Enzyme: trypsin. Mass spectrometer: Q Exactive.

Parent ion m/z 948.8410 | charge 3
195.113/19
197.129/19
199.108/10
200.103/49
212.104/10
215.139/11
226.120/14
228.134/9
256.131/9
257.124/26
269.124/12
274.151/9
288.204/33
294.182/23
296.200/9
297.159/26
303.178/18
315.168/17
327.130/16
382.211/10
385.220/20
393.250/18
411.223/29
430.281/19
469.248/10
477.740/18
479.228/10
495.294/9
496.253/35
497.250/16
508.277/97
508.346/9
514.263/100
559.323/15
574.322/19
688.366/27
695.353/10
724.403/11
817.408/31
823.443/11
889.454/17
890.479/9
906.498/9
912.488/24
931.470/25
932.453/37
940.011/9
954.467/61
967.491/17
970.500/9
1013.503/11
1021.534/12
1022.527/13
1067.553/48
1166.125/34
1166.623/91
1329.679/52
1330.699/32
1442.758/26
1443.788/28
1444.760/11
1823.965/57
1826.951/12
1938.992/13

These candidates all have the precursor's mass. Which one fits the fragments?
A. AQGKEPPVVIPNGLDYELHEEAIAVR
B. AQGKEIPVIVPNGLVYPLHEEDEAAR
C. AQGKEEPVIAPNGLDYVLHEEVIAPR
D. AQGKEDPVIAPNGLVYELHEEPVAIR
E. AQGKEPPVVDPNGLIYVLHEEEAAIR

Candidate E: AQGKEPPVVDPNGLIYVLHEEEAAIR.

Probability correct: 99%
Labelled peaks:
* 195.113 = internal PP
* 197.129 = internal PV
* 200.103 = b2
* 212.104 = internal PN
* 257.124 = b3
* 269.124 = internal PNG
* 288.204 = y2
* 294.182 = internal PPV
* 296.200 = internal PVV
* 297.159 = b6-H2O 2+
* 315.168 = internal GKE
* 327.130 = internal DPN
* 382.211 = internal PNGL
* 385.220 = b4
* 393.250 = internal PPVV
* 411.223 = internal PVVD
* 430.281 = y4
* 477.740 = y8 2+
* 495.294 = internal PNGLI
* 496.253 = b5-H2O
* 508.277 = internal PPVVD
* 514.263 = b5
* 559.323 = y5
* 688.366 = y6
* 817.408 = y7
* 906.498 = b9
* 912.488 = y16 2+
* 954.467 = y8
* 1021.534 = b10
* 1067.553 = y9
* 1166.125 = y21 2+
* 1166.623 = y10
* 1329.679 = y11
* 1442.758 = y12
* 1823.965 = y16
* 1938.992 = y17